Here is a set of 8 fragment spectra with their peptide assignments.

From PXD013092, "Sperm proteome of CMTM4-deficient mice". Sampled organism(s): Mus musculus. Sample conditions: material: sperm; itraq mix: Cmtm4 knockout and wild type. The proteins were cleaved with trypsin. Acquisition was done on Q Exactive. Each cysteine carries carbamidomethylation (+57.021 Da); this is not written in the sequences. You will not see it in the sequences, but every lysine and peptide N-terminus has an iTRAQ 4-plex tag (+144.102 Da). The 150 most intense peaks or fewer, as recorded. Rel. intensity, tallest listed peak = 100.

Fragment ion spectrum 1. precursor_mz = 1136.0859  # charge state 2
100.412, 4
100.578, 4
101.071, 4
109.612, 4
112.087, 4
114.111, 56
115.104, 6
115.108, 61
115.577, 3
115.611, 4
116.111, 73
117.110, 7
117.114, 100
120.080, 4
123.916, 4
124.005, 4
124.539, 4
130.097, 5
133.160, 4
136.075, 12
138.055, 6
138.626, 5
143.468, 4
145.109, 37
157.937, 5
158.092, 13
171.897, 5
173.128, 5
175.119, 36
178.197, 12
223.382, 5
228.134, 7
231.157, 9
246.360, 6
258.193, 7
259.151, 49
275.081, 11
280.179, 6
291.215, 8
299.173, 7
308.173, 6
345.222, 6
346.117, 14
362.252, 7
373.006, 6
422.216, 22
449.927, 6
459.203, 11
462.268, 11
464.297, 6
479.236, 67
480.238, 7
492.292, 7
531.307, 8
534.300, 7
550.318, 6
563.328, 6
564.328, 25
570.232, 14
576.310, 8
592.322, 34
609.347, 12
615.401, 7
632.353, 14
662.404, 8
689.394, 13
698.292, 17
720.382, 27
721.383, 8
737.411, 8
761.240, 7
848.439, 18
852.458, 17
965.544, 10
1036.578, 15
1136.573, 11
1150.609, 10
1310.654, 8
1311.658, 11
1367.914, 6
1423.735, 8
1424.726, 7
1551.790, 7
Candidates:
- NYGLQQLCNALYLNSSLR (confidence 99%)
Precursor mass error: -1.2 ppm; Matched intensity: 74%; Cleavages seen: 14 of 17; Precursor neutral mass: 2270.157 Da
Peak identities: 175.119: y1, 462.268: y4, 576.310: y5, 689.394: y6, 852.458: y7, 965.544: y8, 1036.578: y9, 1310.654: y11, 1423.735: y12, 1551.790: y13, 259.151: b1, 422.216: b2, 479.236: b3, 592.322: b4, 720.382: b5, 848.439: b6, 158.092: y1-NH3, 231.157: a1, 564.328: a4, 228.134: internal LN, 275.081: internal CN, 299.173: internal GLQ, 346.117: internal CNA, 459.203: internal LCNA, 101.071: imm Q, 112.087: imm R-NH3, 136.075: imm Y, 145.109: tag ion, 114.111: reporter ion, 115.104: reporter ion, 115.108: reporter ion, 116.111: reporter ion, 117.110: reporter ion, 117.114: reporter ion, 480.238: b3 isotope, 721.383: b5 isotope, 1311.658: y11 isotope, 1424.726: y12 isotope

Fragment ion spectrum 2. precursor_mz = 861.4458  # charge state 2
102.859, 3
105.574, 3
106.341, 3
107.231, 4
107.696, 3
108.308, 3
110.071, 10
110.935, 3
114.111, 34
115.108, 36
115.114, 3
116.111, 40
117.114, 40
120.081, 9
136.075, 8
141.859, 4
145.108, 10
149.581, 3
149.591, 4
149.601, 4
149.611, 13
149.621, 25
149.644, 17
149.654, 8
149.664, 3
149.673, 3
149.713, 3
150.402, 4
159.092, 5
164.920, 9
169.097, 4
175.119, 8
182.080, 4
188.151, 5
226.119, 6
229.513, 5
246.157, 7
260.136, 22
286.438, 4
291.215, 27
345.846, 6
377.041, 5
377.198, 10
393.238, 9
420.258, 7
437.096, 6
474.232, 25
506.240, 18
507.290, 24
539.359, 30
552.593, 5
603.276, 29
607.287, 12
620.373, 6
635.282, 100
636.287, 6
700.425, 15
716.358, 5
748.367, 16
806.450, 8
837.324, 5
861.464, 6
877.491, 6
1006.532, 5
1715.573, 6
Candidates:
- DVDEIEAWISEK (confidence 99%)
Precursor mass error: +0.4 ppm; Matched intensity: 43%; Cleavages seen: 10 of 11; Precursor neutral mass: 1720.877 Da
Peak identities: 291.215: y1, 420.258: y2, 507.290: y3, 620.373: y4, 806.450: y5, 877.491: y6, 1006.532: y7, 260.136: b1, 474.232: b3, 603.276: b4, 716.358: b5, 159.092: imm W, 145.108: tag ion, 114.111: reporter ion, 115.108: reporter ion, 115.114: reporter ion, 116.111: reporter ion, 117.114: reporter ion

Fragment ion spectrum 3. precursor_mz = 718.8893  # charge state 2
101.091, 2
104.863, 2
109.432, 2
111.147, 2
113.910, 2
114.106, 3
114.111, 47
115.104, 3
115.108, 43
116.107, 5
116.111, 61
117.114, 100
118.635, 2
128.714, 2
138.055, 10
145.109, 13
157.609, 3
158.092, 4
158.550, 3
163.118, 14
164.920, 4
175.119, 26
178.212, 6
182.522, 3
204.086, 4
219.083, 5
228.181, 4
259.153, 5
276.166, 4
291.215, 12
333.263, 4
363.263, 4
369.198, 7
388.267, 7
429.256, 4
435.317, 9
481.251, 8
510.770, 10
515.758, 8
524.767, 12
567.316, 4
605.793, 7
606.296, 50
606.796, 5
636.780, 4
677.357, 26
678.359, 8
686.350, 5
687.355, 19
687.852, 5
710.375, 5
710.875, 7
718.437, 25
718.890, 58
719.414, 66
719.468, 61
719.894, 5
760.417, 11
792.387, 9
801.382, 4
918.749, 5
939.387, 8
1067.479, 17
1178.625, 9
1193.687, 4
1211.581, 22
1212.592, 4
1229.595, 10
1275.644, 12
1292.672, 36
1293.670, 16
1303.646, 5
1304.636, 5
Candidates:
- NNKDSNSLTR (confidence 99%)
Precursor mass error: +1.2 ppm; Matched intensity: 47%; Cleavages seen: 7 of 9; Precursor neutral mass: 1435.764 Da
Peak identities: 175.119: y1, 276.166: y2, 677.357: y6, 792.387: y7, 1178.625: y9, 259.153: b1, 760.417: b4, 481.251: b6++, 524.767: b7++, 158.092: y1-NH3, 515.758: b7-H2O++, 710.375: parent-NH3++, 718.890: parent++, 145.109: tag ion, 114.106: reporter ion, 114.111: reporter ion, 115.104: reporter ion, 115.108: reporter ion, 116.107: reporter ion, 116.111: reporter ion, 117.114: reporter ion, 678.359: y6 isotope, 710.875: parent-NH3++ isotope

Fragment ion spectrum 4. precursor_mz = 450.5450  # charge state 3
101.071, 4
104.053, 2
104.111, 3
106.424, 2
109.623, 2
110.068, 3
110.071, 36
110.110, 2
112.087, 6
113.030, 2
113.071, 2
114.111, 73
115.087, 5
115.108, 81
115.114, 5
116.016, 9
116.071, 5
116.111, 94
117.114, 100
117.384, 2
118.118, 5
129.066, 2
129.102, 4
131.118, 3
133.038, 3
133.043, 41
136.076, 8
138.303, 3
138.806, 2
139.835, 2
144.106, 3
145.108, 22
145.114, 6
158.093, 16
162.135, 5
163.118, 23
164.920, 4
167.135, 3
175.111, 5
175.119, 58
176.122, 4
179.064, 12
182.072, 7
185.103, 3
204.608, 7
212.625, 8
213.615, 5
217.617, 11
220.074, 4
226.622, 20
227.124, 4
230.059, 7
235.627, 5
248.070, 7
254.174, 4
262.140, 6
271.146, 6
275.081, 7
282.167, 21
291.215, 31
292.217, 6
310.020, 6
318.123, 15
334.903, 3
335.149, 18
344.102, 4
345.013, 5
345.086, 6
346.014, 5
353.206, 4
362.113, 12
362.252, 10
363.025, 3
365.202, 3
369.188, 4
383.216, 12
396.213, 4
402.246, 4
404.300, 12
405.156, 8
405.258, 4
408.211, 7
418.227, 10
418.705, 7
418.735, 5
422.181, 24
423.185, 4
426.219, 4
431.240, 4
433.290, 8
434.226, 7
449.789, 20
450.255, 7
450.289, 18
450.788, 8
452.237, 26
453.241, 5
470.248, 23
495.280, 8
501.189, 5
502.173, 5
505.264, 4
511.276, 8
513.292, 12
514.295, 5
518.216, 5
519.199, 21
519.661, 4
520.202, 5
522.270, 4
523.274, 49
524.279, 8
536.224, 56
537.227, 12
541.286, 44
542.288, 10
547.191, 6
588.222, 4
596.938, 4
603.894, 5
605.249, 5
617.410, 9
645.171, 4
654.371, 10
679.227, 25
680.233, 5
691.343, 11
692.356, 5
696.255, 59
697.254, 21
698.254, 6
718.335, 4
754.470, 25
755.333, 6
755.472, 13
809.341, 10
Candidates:
- HTSALCNSCR (confidence 99%)
Precursor mass error: +2.5 ppm; Matched intensity: 69%; Cleavages seen: 9 of 9; Precursor neutral mass: 1348.613 Da
Peak identities: 175.119: y1, 335.149: y2, 422.181: y3, 536.224: y4, 696.255: y5, 809.341: y6, 282.167: b1, 383.216: b2, 470.248: b3, 235.627: b3++, 541.286: b4, 271.146: b4++, 654.371: b5, 158.093: y1-NH3, 318.123: y2-NH3, 405.156: y3-NH3, 518.216: y4-H2O, 519.199: y4-NH3, 679.227: y5-NH3, 365.202: b2-H2O, 452.237: b3-H2O, 226.622: b3-H2O++, 523.274: b4-H2O, 262.140: b4-H2O++, 254.174: a1, 513.292: a4, 220.074: internal SC-CO, 230.059: internal SC-H2O, 248.070: internal SC, 275.081: internal CN, 344.102: internal CNS-H2O, 362.113: internal CNS, 110.071: imm H, 112.087: imm R-NH3, 133.043: imm C(cam), 145.108: tag ion, 114.111: reporter ion, 115.108: reporter ion, 115.114: reporter ion, 116.111: reporter ion, 117.114: reporter ion, 118.118: reporter ion isotope, 176.122: y1 isotope, 227.124: b3-H2O++ isotope, 423.185: y3 isotope, 453.241: b3-H2O isotope, 514.295: a4 isotope, 520.202: y4-NH3 isotope, 524.279: b4-H2O isotope, 537.227: y4 isotope, 542.288: b4 isotope, 680.233: y5-NH3 isotope, 697.254: y5 isotope, 698.254: y5 2nd isotope

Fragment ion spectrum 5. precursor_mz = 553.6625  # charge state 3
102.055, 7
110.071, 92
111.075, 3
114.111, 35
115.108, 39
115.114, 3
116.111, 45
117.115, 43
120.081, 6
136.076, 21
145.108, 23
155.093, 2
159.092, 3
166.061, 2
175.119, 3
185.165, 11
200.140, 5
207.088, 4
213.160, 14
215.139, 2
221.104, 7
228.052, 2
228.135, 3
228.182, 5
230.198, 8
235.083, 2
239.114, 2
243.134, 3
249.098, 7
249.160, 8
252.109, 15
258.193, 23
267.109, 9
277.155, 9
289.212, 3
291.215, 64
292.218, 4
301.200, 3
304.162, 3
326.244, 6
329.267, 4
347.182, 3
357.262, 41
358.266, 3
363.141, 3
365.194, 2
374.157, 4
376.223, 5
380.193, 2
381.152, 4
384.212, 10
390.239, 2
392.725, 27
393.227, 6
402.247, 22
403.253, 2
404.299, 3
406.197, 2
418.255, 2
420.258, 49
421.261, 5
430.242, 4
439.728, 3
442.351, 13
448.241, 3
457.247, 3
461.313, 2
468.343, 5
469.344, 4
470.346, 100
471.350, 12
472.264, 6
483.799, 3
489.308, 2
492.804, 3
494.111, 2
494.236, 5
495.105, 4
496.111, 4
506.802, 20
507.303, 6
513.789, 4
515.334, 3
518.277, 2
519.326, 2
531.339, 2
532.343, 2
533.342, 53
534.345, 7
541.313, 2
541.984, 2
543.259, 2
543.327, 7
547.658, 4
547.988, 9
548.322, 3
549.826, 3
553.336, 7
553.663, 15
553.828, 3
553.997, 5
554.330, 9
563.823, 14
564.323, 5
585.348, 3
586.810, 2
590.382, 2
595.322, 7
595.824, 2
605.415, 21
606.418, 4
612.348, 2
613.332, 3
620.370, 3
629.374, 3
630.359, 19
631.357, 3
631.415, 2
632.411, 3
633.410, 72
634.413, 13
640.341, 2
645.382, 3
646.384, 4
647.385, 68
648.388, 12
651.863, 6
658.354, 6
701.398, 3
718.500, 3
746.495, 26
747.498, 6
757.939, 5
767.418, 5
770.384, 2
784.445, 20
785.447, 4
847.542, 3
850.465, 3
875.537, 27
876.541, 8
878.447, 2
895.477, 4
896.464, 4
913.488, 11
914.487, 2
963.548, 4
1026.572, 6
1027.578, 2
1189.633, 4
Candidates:
- LVLYLEHNLEK (confidence 99%)
Precursor mass error: +0.6 ppm; Matched intensity: 88%; Cleavages seen: 10 of 10; Precursor neutral mass: 1657.966 Da
Peak identities: 291.215: y1, 420.258: y2, 533.342: y3, 647.385: y4, 784.445: y5, 392.725: y5++, 913.488: y6, 457.247: y6++, 1026.572: y7, 513.789: y7++, 1189.633: y8, 595.322: y8++, 651.863: y9++, 701.398: y10++, 258.193: b1, 357.262: b2, 470.346: b3, 633.410: b4, 746.495: b5, 875.537: b6, 506.802: b7++, 563.823: b8++, 620.370: b9++, 402.247: y2-H2O, 515.334: y3-H2O, 629.374: y4-H2O, 630.359: y4-NH3, 767.418: y5-NH3, 384.212: y5-NH3++, 895.477: y6-H2O, 896.464: y6-NH3, 448.241: y6-H2O++, 586.810: y8-NH3++, 230.198: a1, 329.267: a2, 442.351: a3, 605.415: a4, 718.500: a5, 847.542: a6, 547.658: parent-H2O+++, 547.988: parent-NH3+++, 553.663: parent+++, 185.165: internal VL-CO, 200.140: internal NL-CO, 213.160: internal VL, 215.139: internal LE-CO, 228.135: internal NL, 239.114: internal EH-CO, 243.134: internal LE, 249.098: internal EH-H2O, 249.160: internal LY-CO, 252.109: internal HN, 267.109: internal EH, 277.155: internal LY, 363.141: internal EHN-H2O, 365.194: internal HNL, 376.223: internal VLY, 380.193: internal LEH, 381.152: internal EHN, 390.239: internal LYL, 406.197: internal YLE, 489.308: internal VLYL, 494.236: internal LEHN, 543.259: internal YLEH, 102.055: imm E, 110.071: imm H, 136.076: imm Y, 145.108: tag ion, 114.111: reporter ion, 115.108: reporter ion, 115.114: reporter ion, 116.111: reporter ion, 117.115: reporter ion, 111.075: imm H isotope, 292.218: y1 isotope, 358.266: b2 isotope, 393.227: y5++ isotope, 403.253: y2-H2O isotope, 421.261: y2 isotope, 471.350: b3 isotope, 507.303: b7++ isotope, 534.345: y3 isotope, 548.322: parent-NH3+++ isotope, 553.997: parent+++ isotope, 554.330: parent+++ 2nd isotope, 564.323: b8++ isotope, 595.824: y8++ isotope, 606.418: a4 isotope, 631.357: y4-NH3 isotope, 634.413: b4 isotope, 648.388: y4 isotope, 747.498: b5 isotope, 785.447: y5 isotope, 876.541: b6 isotope, 914.487: y6 isotope, 1027.578: y7 isotope

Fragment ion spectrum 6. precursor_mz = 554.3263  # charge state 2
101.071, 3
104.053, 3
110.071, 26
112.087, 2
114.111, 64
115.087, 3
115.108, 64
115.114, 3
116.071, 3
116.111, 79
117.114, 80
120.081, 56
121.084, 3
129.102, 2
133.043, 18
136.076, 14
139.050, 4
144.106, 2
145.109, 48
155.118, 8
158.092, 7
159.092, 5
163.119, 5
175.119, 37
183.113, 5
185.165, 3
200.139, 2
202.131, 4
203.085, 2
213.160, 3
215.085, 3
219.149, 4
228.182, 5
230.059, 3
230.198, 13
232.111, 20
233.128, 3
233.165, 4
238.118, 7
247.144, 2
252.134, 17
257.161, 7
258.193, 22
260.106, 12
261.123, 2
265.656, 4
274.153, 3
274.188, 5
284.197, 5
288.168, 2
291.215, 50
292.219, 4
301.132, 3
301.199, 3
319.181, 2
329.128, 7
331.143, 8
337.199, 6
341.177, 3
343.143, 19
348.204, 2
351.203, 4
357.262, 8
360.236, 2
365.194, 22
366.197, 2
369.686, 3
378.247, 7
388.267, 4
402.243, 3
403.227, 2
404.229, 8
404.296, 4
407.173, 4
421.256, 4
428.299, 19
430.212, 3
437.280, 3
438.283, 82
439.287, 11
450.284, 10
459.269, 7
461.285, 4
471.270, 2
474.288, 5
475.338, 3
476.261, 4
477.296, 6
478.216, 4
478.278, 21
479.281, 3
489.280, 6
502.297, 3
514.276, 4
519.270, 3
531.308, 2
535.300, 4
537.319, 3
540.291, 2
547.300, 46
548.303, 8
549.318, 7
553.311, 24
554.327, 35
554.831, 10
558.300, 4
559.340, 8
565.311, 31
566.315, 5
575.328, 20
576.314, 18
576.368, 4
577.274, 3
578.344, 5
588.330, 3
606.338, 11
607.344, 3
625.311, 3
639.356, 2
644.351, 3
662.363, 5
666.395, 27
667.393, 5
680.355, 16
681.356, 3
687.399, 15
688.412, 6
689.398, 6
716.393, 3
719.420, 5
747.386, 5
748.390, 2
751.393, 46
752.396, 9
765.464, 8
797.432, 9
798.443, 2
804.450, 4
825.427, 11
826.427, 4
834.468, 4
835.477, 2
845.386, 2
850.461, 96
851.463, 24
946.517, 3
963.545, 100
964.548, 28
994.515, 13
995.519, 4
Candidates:
- IVAMQFVR (confidence 99%)
Precursor mass error: -1.1 ppm; Matched intensity: 46%; Cleavages seen: 7 of 7; Precursor neutral mass: 1106.638 Da
Peak identities: 175.119: y1, 274.188: y2, 421.256: y3, 549.318: y4, 680.355: y5, 751.393: y6, 850.461: y7, 258.193: b1, 357.262: b2, 428.299: b3, 559.340: b4, 687.399: b5, 834.468: b6, 158.092: y1-NH3, 257.161: y2-NH3, 404.229: y3-NH3, 531.308: y4-H2O, 230.198: a1, 554.327: parent++, 331.143: internal AMQ, 407.173: internal MQF, 430.212: internal VAMQ, 478.216: internal AMQF, 101.071: imm Q, 104.053: imm M, 112.087: imm R-NH3, 120.081: imm F, 145.109: tag ion, 114.111: reporter ion, 115.108: reporter ion, 115.114: reporter ion, 116.111: reporter ion, 117.114: reporter ion, 121.084: imm F isotope, 554.831: parent++ isotope, 681.356: y5 isotope, 752.396: y6 isotope, 835.477: b6 isotope, 851.463: y7 isotope

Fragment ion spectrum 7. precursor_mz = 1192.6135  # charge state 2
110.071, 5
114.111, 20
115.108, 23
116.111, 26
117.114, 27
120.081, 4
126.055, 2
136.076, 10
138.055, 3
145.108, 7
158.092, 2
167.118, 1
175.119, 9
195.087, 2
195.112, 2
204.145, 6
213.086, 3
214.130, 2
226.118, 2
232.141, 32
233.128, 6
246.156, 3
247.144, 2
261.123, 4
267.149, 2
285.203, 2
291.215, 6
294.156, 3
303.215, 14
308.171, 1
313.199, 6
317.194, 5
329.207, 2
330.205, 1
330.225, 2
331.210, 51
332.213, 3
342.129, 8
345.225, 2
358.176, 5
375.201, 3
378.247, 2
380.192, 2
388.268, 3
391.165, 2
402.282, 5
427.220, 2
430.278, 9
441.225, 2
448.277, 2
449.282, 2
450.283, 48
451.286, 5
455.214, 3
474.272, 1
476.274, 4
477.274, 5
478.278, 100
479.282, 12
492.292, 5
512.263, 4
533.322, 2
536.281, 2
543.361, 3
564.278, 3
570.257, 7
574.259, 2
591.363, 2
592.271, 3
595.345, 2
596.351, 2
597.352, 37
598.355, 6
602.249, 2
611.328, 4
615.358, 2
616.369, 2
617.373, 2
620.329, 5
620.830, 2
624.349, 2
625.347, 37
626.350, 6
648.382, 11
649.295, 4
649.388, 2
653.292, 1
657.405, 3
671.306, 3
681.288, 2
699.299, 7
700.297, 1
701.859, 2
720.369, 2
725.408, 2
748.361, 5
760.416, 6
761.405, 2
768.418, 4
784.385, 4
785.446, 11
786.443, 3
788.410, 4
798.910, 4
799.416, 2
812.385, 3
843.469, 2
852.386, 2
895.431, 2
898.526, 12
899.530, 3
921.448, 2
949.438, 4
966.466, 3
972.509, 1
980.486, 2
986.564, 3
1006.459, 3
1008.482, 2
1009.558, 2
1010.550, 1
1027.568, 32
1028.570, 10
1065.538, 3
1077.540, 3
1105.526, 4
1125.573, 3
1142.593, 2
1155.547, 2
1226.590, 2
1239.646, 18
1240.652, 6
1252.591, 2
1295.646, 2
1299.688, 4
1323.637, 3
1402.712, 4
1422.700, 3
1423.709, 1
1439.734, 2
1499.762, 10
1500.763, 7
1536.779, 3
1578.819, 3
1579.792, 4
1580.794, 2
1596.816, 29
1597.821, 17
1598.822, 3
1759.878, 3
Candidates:
- SVFFYPPYPDEIHGVFAVR (confidence 99%)
Precursor mass error: +0.1 ppm; Matched intensity: 81%; Cleavages seen: 17 of 18; Precursor neutral mass: 2383.212 Da
Peak identities: 175.119: y1, 345.225: y3, 492.292: y4, 591.363: y5, 648.382: y6, 785.446: y7, 898.526: y8, 1027.568: y9, 1142.593: y10, 1239.646: y11, 620.329: y11++, 1402.712: y12, 701.859: y12++, 1499.762: y13, 1596.816: y14, 798.910: y14++, 1759.878: y15, 232.141: b1, 331.210: b2, 478.278: b3, 625.347: b4, 788.410: b5, 158.092: y1-NH3, 768.418: y7-NH3, 1009.558: y9-H2O, 1125.573: y10-NH3, 611.328: y11-H2O++, 1578.819: y14-H2O, 1579.792: y14-NH3, 313.199: b2-H2O, 204.145: a1, 303.215: a2, 450.283: a3, 597.352: a4, 760.416: a5, 167.118: internal PP-CO, 195.087: internal HG, 195.112: internal PP, 213.086: internal PD, 233.128: internal YP-CO, 247.144: internal VF, 261.123: internal YP, 294.156: internal HGV, 308.171: internal IHG, 342.129: internal PDE, 358.176: internal YPP, 375.201: internal GVFA, 380.192: internal EIH, 441.225: internal HGVF, 455.214: internal PDEI, 570.257: internal PPYPD, 592.271: internal PDEIH, 602.249: internal PYPDE, 649.295: internal PDEIHG, 699.299: internal PPYPDE, 110.071: imm H, 120.081: imm F, 136.076: imm Y, 145.108: tag ion, 114.111: reporter ion, 115.108: reporter ion, 116.111: reporter ion, 117.114: reporter ion, 332.213: b2 isotope, 451.286: a3 isotope, 479.282: b3 isotope, 598.355: a4 isotope, 620.830: y11++ isotope, 626.350: b4 isotope, 649.388: y6 isotope, 700.297: internal PPYPDE isotope, 786.443: y7 isotope, 799.416: y14++ isotope, 899.530: y8 isotope, 1028.570: y9 isotope, 1240.652: y11 isotope, 1500.763: y13 isotope, 1580.794: y14-NH3 isotope, 1597.821: y14 isotope, 1598.822: y14 2nd isotope

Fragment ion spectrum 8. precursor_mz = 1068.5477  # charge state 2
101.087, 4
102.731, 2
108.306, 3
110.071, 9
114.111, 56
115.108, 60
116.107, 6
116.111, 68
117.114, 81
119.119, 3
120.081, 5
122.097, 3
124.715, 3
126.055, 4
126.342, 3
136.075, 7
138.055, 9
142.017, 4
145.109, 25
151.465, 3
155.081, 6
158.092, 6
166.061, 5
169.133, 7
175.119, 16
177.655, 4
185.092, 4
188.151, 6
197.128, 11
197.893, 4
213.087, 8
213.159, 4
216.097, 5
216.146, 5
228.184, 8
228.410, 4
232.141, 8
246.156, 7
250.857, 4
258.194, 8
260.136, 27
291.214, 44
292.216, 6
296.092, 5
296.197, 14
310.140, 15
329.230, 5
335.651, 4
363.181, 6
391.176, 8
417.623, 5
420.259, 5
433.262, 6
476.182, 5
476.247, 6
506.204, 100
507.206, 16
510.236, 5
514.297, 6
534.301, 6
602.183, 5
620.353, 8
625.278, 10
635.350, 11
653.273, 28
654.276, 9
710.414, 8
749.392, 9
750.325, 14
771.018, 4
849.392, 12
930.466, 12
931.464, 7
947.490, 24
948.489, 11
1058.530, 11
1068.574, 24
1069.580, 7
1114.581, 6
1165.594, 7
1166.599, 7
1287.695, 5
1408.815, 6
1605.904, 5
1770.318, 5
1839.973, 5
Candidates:
- DMDFPVVLQPTNTNEK (confidence 99%)
Precursor mass error: -0.2 ppm; Matched intensity: 68%; Cleavages seen: 12 of 15; Precursor neutral mass: 2135.081 Da
Peak identities: 291.214: y1, 420.259: y2, 534.301: y3, 635.350: y4, 749.392: y5, 947.490: y7, 1287.695: y10, 260.136: b1, 391.176: b2, 506.204: b3, 653.273: b4, 750.325: b5, 849.392: b6, 1058.530: y8-NH3, 232.141: a1, 363.181: a2, 625.278: a4, 169.133: internal PV-CO, 197.128: internal PV, 213.159: internal VL, 216.097: internal TN, 296.197: internal PVV, 120.081: imm F, 145.109: tag ion, 114.111: reporter ion, 115.108: reporter ion, 116.107: reporter ion, 116.111: reporter ion, 117.114: reporter ion, 292.216: y1 isotope, 507.206: b3 isotope, 654.276: b4 isotope, 948.489: y7 isotope